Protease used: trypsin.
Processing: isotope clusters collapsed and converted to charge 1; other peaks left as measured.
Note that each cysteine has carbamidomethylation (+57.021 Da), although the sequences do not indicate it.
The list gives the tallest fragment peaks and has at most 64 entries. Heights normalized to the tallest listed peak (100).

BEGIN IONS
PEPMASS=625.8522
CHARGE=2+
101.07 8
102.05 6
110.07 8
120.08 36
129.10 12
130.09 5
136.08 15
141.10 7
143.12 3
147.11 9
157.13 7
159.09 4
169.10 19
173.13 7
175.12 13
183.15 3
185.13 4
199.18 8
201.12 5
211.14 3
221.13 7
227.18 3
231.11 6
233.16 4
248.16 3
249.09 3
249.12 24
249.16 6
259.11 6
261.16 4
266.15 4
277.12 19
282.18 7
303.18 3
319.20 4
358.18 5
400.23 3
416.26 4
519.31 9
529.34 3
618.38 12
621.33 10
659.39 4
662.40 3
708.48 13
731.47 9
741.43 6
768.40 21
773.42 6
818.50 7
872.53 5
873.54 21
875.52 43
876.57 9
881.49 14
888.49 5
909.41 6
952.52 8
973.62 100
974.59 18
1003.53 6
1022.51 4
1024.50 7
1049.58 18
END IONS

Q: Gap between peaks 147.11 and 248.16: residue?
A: Peak-to-peak difference 101.05; matches threonine (T), residue mass 101.05.

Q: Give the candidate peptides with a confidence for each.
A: EFVGSLVSLATK, firm, 99%

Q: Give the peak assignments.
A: {"y9": 875.52, "F immonium": 120.08, "a2": 249.12, "b2": 277.12, "y10": 974.59, "y6": 618.38, "y1-H2O": 129.10, "y5": 519.31, "y7": 731.47, "y1": 147.11, "y8": 818.50, "b2-H2O": 259.11, "a1": 102.05, "y1-NH3": 130.09, "b3-H2O": 358.18, "y3": 319.20, "y2": 248.16}

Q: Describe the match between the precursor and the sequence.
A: Taking 625.8532 as the calculated m/z, the error equals -1.6 ppm.

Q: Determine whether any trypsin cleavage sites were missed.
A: No missed cleavages.

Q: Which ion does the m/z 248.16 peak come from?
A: The m/z 248.16 peak is y2, meaning the last 2 residues (TK), charge 1+.